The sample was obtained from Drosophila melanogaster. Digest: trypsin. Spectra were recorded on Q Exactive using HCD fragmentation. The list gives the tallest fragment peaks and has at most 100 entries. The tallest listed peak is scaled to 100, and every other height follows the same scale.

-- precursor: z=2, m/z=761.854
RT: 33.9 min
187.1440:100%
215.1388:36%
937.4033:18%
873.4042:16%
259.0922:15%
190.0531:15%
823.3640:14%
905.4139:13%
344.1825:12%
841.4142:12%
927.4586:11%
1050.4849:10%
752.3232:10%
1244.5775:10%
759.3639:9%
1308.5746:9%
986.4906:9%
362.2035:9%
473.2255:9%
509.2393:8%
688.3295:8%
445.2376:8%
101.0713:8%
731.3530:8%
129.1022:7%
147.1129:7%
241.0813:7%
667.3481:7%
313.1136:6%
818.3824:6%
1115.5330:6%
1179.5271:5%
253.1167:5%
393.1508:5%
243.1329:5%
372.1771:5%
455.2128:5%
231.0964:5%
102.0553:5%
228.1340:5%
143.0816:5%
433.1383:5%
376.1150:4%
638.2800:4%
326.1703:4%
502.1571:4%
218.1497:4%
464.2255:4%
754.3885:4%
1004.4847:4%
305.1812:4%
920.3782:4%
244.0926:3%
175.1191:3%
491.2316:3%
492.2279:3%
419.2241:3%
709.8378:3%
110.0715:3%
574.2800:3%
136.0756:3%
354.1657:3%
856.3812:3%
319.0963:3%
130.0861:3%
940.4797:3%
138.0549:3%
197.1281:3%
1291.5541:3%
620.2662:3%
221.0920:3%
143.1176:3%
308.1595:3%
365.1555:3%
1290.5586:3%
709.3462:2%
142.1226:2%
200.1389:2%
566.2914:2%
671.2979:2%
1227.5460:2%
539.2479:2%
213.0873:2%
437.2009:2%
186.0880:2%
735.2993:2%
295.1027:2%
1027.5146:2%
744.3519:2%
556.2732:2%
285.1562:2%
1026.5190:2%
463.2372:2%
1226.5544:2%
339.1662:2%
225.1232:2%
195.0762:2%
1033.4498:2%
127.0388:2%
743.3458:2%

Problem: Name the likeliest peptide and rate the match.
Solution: TIEELNANEM(ox)GSAK
Confidence: confident, 99%

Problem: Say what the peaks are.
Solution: 147.1129 = y1 +K, 218.1497 = y2 +A, 305.1812 = y3 +S, 362.2035 = y4 +G, 509.2393 = y5 +M(ox), 638.2800 = y6 +E, 752.3232 = y7 +N, 823.3640 = y8 +A, 937.4033 = y9 +N, 1050.4849 = y10 +L, 1179.5271 = y11 +E, 1308.5746 = y12 +E, 215.1388 = b2 +TI, 344.1825 = b3 +E, 473.2255 = b4 +E, 129.1022 = y1-H2O, 130.0861 = y1-NH3, 200.1389 = y2-H2O, 445.2376 = y5-CH4SO, 491.2316 = y5-H2O, 574.2800 = y6-CH4SO, 620.2662 = y6-H2O, 688.3295 = y7-CH4SO, 735.2993 = y7-NH3, 759.3639 = y8-CH4SO, 873.4042 = y9-CH4SO, 920.3782 = y9-NH3, 986.4906 = y10-CH4SO, 1115.5330 = y11-CH4SO, 1244.5775 = y12-CH4SO, 1290.5586 = y12-H2O, 1291.5541 = y12-NH3, 197.1281 = b2-H2O, 326.1703 = b3-H2O, 455.2128 = b4-H2O, 187.1440 = a2, 186.0880 = int. NA, 225.1232 = int. IE-H2O, 228.1340 = int. LN, 231.0964 = int. EE-CO, 241.0813 = int. EE-H2O, 243.1329 = int. IE, 244.0926 = int. NE, 259.0922 = int. EE, 354.1657 = int. IEE-H2O, 372.1771 = int. IEE, 102.0553 = imm E

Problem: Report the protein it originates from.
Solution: Cathepsin F (CtsF, Q9VN93), residues 338 to 351 (other genes whose proteins hold it: 2).

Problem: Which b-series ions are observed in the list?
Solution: b2, b3 and b4.

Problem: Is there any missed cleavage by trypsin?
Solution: There are none.

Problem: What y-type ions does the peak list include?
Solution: y1, y2, y3, y4, y5, y6, y7, y8, y9, y10, y11 and y12.